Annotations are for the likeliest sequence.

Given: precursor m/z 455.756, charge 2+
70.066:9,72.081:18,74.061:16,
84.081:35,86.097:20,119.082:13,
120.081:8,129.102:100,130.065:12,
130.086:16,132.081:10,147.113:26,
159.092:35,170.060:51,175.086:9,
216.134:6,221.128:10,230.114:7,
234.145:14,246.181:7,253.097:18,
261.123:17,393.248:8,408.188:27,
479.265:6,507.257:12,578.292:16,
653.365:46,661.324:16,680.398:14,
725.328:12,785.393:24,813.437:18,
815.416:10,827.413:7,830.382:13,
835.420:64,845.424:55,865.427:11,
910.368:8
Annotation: immonium P at 70.066 | immonium V at 72.081 | immonium K-NH3 at 84.081 | immonium F at 120.081 | y(1)-H2O at 129.102 | y(1)-NH3 at 130.086 | y(1) at 147.113 | y(2) at 246.181 | y(3) at 393.248 | y(5) at 653.365
Putative peptide: [Acetyl]-SKPYFVK, high
PTMs: acetylation on the N-terminus
Elemental formula: C45H67N9O11
Calculated monoisotopic mass: 909.4960 Da
Share of listed intensity explained: 33%
Bond coverage: 4 of 6
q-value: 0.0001

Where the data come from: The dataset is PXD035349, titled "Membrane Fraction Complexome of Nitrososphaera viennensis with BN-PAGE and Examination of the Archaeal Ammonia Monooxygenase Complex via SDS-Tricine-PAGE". Organism: Nitrososphaera viennensis EN76. Sample conditions: strain: EN76; material: membrane fraction; medium: freshwater medium with ammonium chloride and pyruvate; setting: continuous bioreactor culture; extract: n-dodecyl-beta-D-maltoside solubilised membrane proteins, gel bands. The proteins were cleaved with trypsin. The peptides were measured on Q Exactive HF. Note that fragments of known charge are reported as if singly charged.